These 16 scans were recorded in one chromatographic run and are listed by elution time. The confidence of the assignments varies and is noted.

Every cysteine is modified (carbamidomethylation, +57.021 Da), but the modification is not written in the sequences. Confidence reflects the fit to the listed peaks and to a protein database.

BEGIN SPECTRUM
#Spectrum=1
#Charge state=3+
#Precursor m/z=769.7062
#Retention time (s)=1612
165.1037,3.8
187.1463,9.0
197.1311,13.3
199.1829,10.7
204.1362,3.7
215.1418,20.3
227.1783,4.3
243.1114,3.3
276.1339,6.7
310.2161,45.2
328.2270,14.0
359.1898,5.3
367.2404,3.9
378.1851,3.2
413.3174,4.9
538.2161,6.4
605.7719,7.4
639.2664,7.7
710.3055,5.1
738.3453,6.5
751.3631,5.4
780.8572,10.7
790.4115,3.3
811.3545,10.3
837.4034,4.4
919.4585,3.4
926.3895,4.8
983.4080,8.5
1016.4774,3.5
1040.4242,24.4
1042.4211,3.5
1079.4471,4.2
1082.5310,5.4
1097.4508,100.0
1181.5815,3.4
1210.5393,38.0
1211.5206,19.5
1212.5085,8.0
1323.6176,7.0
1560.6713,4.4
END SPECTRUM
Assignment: FQMQVLPQCGHAVHEDAPDK (prob. 90%)
Mass error: +17.1 ppm
From protein: Protein phosphatase methylesterase 1 (PPME1, Q9Y570)
Identified fragments:
276.13 → b2
359.19 → y3
780.86 → y14(2+)
811.35 → y7
837.40 → y15(2+)
1016.48 → y18(2+)
1560.67 → y14

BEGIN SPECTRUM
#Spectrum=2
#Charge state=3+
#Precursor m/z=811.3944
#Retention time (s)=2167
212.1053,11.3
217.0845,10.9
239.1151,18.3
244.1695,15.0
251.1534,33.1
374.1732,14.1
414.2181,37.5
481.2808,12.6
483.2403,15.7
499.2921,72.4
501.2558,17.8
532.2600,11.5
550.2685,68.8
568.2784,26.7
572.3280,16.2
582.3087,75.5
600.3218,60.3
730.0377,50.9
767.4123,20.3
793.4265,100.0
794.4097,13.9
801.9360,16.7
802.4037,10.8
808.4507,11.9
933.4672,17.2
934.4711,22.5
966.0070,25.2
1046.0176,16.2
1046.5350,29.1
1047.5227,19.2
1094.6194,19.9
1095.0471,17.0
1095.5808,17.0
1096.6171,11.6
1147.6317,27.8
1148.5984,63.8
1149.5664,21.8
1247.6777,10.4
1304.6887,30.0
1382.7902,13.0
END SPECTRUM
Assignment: DEPCSSTSRPALEEDVIYHVK (prob. 60%)
Identified fragments:
217.08 → a2
966.01 → y17(2+)
1046.02 → y18(2+)

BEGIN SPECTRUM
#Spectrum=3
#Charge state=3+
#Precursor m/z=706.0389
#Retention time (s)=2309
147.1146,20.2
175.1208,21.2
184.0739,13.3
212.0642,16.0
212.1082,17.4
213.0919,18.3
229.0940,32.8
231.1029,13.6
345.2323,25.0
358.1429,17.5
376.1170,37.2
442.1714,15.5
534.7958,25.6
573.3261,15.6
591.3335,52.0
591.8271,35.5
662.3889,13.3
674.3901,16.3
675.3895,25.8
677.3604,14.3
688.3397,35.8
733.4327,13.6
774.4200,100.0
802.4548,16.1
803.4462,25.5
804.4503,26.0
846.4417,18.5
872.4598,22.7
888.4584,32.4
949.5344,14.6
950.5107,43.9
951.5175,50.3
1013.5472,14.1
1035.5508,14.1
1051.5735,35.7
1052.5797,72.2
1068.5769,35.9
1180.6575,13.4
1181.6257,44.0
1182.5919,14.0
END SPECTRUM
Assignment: NPNVNLTDKDGNTALMIASK (prob. 60%)
Identified fragments:
147.11 → y1
662.39 → y6
733.43 → y7
846.44 → y16(2+)

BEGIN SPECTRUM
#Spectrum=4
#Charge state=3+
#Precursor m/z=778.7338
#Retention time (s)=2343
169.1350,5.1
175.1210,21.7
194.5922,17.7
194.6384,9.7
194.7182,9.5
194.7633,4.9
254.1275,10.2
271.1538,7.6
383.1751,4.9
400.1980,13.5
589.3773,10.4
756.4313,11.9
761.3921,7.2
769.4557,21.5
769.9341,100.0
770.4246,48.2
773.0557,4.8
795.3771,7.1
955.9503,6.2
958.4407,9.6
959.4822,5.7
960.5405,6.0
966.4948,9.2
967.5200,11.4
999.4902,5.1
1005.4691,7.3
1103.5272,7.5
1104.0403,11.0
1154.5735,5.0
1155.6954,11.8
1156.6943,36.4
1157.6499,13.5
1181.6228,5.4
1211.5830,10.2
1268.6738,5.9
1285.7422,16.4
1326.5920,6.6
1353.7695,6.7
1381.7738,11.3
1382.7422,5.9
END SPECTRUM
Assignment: KPVVTFQAHDGPVYSMVSTDR (prob. 90%)
Mass error: +13.8 ppm
From protein: THO complex subunit 6 (THOC6, Q86W42)
Identified fragments:
175.12 → y1
761.39 → b14-H2O(2+)
773.06 → p-NH3(3+)
795.38 → y7
955.95 → y17(2+)
958.44 → y8
1005.47 → y18(2+)
1103.53 → y20(2+)
1154.57 → y10
1211.58 → y11
1326.59 → y12

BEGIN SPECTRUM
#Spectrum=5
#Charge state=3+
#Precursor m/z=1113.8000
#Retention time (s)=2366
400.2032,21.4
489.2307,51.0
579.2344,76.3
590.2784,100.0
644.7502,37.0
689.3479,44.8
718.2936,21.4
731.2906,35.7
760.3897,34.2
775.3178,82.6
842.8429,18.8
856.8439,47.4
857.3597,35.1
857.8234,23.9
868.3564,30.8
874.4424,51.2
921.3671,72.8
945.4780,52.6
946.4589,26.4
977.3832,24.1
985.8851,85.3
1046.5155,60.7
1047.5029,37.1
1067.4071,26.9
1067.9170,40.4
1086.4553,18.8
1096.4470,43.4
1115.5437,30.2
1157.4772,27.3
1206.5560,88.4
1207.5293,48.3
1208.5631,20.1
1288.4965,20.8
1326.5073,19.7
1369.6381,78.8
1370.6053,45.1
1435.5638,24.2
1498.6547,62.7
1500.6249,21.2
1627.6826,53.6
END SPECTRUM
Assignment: RQDSEDHSSDMFNYEEYCTANAVTGPCR (prob. 99%)
Mass error: +14.4 ppm
From protein: Kunitz-type protease inhibitor 2 (SPINT2, O43291)
Identified fragments:
400.20 → b3
489.23 → y4
579.23 → b10(2+)
590.28 → y5
644.75 → b11(2+)
689.35 → y6
718.29 → b12(2+)
731.29 → b6
760.39 → y7
775.32 → b13(2+)
856.84 → b14(2+)
868.36 → b7
874.44 → y8
921.37 → b15(2+)
945.48 → y9
977.38 → b16-NH3(2+)
985.89 → b16(2+)
1046.52 → y10
1067.41 → b17(2+)
1067.92 → b17(2+) M+1
1157.48 → b10
1206.56 → y11
1288.50 → b11
1369.64 → y12
1435.56 → b12
1498.65 → y13
1627.68 → y14

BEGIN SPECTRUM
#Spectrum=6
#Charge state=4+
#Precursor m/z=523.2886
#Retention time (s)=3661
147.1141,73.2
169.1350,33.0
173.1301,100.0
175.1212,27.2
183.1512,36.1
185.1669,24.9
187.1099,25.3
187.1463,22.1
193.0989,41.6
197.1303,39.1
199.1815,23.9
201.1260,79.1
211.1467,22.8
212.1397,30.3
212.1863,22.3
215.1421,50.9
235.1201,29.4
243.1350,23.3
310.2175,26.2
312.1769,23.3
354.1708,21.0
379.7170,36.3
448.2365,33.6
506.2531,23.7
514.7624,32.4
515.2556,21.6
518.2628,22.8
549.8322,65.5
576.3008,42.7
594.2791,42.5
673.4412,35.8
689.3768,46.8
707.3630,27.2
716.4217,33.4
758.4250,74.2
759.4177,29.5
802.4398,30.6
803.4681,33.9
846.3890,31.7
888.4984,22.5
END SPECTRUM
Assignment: ITESSLVEITEHKDFTLK (prob. 60%)
Identified fragments:
147.11 → y1
187.15 → a2
197.13 → b2-H2O
215.14 → b2
312.18 → y5(2+)
888.50 → y7

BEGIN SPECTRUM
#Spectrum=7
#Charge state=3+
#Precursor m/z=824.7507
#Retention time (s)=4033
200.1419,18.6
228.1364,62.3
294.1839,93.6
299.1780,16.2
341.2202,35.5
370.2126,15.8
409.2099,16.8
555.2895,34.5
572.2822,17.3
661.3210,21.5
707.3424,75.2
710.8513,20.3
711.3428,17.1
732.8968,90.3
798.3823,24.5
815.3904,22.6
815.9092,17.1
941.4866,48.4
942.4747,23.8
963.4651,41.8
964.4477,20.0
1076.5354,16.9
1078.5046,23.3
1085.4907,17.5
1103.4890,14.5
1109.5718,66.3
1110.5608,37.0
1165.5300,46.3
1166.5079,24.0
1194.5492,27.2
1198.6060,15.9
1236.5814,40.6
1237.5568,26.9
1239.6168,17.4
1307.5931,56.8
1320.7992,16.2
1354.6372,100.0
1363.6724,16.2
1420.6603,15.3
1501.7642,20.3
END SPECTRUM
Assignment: NLYHNLCTSLFPTIHGNDEVK (prob. 90%)
Mass error: +16.1 ppm
From protein: DNA replication licensing factor MCM6 (MCM6, Q14566)
Identified fragments:
200.14 → a2
228.14 → b2
555.29 → y10(2+)
661.32 → y6
798.38 → y7
1085.49 → b9-H2O
1109.57 → y10
1239.62 → y11-NH3
1363.67 → b11

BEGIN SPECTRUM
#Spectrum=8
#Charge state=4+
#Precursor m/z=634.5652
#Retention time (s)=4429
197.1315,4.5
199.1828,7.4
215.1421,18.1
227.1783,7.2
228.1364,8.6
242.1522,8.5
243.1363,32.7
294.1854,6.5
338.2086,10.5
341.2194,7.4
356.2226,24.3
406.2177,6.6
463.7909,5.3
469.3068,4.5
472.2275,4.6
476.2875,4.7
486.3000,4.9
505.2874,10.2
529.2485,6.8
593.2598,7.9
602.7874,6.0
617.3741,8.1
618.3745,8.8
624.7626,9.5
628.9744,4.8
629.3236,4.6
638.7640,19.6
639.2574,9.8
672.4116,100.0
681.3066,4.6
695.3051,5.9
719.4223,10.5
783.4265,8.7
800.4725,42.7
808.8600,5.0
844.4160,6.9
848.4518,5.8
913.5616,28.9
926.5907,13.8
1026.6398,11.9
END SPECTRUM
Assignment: DDSHPVHVDNCILNAETLVCVK (prob. 90%)
Mass error: +16.7 ppm
From protein: Prolyl 3-hydroxylase 1 (P3H1, Q32P28)
Identified fragments:
406.22 → y3
505.29 → y4
618.37 → y5
638.76 → b11(2+)
695.31 → b12(2+)
719.42 → y6

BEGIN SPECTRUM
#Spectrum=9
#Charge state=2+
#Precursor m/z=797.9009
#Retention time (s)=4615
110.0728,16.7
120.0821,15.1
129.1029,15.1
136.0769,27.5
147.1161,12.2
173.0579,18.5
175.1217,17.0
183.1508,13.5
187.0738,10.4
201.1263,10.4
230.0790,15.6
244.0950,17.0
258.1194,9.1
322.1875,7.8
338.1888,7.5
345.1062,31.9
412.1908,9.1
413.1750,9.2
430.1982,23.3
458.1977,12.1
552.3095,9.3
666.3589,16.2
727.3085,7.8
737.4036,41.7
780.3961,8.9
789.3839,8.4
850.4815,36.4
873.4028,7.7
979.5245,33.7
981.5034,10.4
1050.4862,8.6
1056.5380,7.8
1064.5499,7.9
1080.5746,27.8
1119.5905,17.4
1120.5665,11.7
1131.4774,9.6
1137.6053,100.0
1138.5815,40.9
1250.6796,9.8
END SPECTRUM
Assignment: GGDDLGTEIANTLYR (prob. 99%)
Mass error: +14.9 ppm
From protein: Exosome complex component RRP42 (EXOSC7, Q15024)
Identified fragments:
136.08 → Y immonium
173.06 → internal-GD
175.12 → y1
230.08 → b3
338.19 → y2
345.11 → b4
430.20 → a5
458.20 → b5
552.31 → y4
666.36 → y5
737.40 → y6
789.38 → p-NH3(2+)
850.48 → y7
979.52 → y8
1080.57 → y9
1119.59 → y10-H2O
1120.57 → y10-NH3
1137.61 → y10
1250.68 → y11

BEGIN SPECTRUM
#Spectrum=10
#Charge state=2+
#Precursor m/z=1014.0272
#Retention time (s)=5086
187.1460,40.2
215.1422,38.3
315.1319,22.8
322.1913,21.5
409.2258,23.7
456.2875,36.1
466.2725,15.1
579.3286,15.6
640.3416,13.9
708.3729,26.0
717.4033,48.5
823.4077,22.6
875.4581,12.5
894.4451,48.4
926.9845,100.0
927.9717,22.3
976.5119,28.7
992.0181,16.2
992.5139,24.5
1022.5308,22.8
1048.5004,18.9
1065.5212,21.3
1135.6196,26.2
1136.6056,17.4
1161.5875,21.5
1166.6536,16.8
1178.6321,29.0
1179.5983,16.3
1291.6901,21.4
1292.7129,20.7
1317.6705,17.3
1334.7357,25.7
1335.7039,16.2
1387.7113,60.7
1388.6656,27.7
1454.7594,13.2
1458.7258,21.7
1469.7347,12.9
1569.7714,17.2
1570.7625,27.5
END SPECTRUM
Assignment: SSPPSIAPLALDSADLSEEK (prob. 60%)
Identified fragments:
640.34 → b7
926.98 → y18(2+)
1387.71 → y13
1458.73 → y14

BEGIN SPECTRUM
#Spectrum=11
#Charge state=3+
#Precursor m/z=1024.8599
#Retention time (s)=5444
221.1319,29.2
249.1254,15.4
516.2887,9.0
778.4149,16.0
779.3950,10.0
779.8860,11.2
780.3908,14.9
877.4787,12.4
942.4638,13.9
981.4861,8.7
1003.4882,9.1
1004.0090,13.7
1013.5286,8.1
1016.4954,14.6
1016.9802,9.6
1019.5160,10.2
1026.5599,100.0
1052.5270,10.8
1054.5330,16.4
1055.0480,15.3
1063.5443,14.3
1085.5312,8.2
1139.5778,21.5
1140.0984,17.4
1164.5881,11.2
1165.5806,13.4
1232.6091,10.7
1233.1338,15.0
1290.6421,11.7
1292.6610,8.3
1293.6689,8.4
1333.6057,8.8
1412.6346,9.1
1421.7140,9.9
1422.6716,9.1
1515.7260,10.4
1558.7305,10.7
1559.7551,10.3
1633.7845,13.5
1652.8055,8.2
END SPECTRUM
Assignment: TFSASDWGLTHLVVHEQTGEVYVGAVNR (prob. 90%)
Mass error: +15.5 ppm
From protein: Plexin-A1 (PLXNA1, Q9UIW2)
Identified fragments:
221.13 → a2
249.13 → b2
516.29 → y5
778.41 → y7
779.89 → y14(2+)
780.39 → y14(2+) M+1
877.48 → y8
1004.01 → y18(2+)
1054.53 → y19(2+)
1063.54 → y10
1139.58 → y21(2+)
1164.59 → y11
1232.61 → y22(2+)
1292.66 → y12
1293.67 → y12 M+1
1421.71 → y13
1558.73 → y14
1633.78 → b15-H2O

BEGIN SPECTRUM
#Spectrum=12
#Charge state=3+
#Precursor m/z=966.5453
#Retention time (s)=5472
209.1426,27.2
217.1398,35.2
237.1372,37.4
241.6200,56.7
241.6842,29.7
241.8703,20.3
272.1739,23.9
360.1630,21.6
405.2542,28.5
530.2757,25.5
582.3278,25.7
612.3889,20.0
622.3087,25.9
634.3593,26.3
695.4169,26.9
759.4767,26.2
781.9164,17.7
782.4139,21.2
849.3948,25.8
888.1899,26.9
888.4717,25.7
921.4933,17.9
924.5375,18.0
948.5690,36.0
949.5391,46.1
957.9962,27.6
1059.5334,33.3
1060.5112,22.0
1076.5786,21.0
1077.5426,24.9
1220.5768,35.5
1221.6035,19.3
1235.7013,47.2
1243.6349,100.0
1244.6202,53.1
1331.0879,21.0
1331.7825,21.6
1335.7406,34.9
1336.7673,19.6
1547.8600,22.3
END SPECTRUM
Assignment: HVHQIDAVLLSHPDPLHLGALPYAVGK (prob. 55%)
Identified fragments:
209.14 → a2
237.14 → b2
634.36 → y6
781.92 → b14(2+)
782.41 → b14(2+) M+1
1547.86 → y15

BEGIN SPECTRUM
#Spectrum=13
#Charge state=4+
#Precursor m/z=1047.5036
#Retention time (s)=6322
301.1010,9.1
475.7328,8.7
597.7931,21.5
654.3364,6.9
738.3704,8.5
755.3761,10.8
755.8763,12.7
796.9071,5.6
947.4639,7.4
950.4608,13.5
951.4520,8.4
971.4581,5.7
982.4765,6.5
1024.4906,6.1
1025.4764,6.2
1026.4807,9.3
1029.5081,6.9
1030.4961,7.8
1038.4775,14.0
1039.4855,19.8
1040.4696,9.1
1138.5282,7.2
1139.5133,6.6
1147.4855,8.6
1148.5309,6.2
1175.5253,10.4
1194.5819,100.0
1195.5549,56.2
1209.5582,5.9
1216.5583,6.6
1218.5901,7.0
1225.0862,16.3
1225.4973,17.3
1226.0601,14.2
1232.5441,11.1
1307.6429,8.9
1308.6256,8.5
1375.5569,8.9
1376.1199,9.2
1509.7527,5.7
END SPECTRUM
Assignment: EVAYCSTYTHCEIHPSMILGVCASIIPFPDHNQSPR (prob. 60%)
Identified fragments:
475.73 → y8(2+)
597.79 → y10(2+)
654.34 → y11(2+)
738.37 → y6
950.46 → y8
1175.53 → b20(2+)
1194.58 → y10
1225.09 → b21(2+)
1307.64 → y11

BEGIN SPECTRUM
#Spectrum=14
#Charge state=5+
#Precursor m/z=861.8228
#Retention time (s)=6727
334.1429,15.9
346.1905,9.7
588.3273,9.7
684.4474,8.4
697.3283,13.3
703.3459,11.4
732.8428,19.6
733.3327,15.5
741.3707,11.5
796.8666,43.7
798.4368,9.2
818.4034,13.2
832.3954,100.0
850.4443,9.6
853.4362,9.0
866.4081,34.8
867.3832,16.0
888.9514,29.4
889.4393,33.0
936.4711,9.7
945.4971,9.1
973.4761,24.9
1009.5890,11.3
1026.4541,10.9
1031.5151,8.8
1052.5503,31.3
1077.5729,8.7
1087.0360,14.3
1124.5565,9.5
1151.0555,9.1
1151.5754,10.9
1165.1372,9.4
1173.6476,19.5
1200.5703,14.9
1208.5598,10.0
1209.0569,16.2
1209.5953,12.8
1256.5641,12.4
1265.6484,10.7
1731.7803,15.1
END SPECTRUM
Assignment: AAAHAFESNDHELAQAIIDGANITLPHGALTECYDELGNR (prob. 60%)
Identified fragments:
346.19 → y3
588.33 → y5
697.33 → b13(2+)
703.35 → y6
732.84 → b14(2+)
796.87 → b15(2+)
832.40 → b16(2+)
866.41 → y7
936.47 → b18-H2O(2+)
973.48 → y17(2+)
1026.45 → y8
1031.52 → b20(2+)
1087.04 → y19(2+)
1151.06 → y21(2+)
1208.56 → y22(2+)
1209.06 → y22(2+) M+1
1731.78 → y15

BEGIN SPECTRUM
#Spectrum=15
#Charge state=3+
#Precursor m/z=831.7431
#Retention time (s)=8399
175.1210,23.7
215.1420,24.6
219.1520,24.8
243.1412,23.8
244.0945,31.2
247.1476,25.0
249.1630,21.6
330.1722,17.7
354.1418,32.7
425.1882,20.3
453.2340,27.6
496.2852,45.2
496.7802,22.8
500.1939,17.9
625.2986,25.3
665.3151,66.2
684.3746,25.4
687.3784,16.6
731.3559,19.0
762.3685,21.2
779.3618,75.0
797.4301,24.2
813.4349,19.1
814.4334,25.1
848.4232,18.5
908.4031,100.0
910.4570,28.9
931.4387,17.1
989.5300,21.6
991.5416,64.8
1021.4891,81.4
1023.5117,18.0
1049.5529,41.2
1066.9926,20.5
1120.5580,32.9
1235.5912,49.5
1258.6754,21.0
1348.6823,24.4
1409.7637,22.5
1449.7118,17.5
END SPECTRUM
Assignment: ENQASICQLTLDVLENPDFMR (prob. 99%)
Mass error: +16.0 ppm
From protein: Ankyrin repeat and LEM domain-containing protein 2 (ANKLE2, Q86XL3)
Identified fragments:
175.12 → y1
215.14 → internal-LT
244.09 → b2
330.17 → internal-TLD
354.14 → b3-H2O
425.19 → b4-H2O
453.23 → y3
625.30 → b6-H2O
665.32 → y5
779.36 → y6
908.40 → y7
1021.49 → y8
1120.56 → y9
1235.59 → y10
1348.68 → y11
1449.71 → y12

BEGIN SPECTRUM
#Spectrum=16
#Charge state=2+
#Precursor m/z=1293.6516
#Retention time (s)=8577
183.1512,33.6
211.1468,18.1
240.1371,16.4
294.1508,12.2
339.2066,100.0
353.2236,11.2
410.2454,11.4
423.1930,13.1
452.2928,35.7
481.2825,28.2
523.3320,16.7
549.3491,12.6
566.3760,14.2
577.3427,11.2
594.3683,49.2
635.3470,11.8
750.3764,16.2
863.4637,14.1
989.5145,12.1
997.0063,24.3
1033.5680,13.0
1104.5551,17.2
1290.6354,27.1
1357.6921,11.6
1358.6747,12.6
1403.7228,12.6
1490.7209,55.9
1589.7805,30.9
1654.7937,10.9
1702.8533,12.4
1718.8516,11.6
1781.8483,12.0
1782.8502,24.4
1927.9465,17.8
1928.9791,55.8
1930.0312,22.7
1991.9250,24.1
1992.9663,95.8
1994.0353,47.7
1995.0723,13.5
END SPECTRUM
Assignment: YFATGSADALVSLWDVDELVCVR (prob. 90%)
Mass error: +16.0 ppm
From protein: THO complex subunit 3 (THOC3, Q96J01)
Identified fragments:
989.51 → y8
1104.56 → y9
1290.64 → y10
1403.72 → y11
1490.72 → y12
1589.78 → y13
1702.85 → y14

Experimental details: The material is from Homo sapiens. Sample conditions: strain: HK-2; material: cells; treatment: sodium oxalate. Digestion protease: trypsin. Instrument and fragmentation method: Q Exactive, HCD.